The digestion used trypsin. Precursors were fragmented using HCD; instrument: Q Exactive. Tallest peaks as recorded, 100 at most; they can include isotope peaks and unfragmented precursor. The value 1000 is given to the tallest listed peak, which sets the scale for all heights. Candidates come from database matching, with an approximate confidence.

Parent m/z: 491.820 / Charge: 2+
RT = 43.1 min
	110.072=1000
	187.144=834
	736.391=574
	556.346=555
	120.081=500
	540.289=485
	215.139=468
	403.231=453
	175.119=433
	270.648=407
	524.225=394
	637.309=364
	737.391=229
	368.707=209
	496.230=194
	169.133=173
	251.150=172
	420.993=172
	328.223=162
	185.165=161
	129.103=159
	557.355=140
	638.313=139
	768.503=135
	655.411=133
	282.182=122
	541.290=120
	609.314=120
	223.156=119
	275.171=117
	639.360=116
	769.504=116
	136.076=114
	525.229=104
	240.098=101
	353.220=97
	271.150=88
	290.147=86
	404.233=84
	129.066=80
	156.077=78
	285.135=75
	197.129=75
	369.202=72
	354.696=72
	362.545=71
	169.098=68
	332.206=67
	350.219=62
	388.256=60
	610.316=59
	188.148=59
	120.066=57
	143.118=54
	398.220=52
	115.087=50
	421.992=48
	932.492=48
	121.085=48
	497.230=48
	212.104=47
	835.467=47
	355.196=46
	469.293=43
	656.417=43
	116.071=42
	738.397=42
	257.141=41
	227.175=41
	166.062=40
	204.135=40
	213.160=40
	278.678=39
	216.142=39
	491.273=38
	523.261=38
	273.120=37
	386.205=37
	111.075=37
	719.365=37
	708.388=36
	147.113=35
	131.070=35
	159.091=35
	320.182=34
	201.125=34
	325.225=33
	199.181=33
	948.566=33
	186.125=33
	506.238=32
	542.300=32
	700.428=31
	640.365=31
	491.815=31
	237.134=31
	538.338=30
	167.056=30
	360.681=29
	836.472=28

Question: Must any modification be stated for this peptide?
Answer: No modifications to list.

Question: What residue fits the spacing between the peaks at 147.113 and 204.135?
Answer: The gap equals 57.022 and corresponds to glycine (G), which has a residue mass of 57.021.

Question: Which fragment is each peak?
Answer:
147.113,y1
204.135,y2
275.171,y3
388.256,y4
556.346,y6
278.678,y6++
655.411,y7
768.503,y8
215.139,b2
328.223,b3
129.103,y1-H2O
186.125,y2-H2O
197.129,b2-H2O
187.144,a2
491.815,prec++
282.182,internal PAL
353.220,internal PALA
188.148,a2 isotope
216.142,b2 isotope
557.355,y6 isotope
656.417,y7 isotope
769.504,y8 isotope

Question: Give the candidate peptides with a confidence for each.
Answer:
- TLLVPALAGK: 99%

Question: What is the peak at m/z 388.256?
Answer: At m/z 388.256: y4, corresponding to the last 4 residues (LAGK), charge 1+.

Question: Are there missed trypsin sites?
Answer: None present.

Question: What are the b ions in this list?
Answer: b2 and b3.

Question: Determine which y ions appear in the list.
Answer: y1, y2, y3, y4, y6, y7 and y8.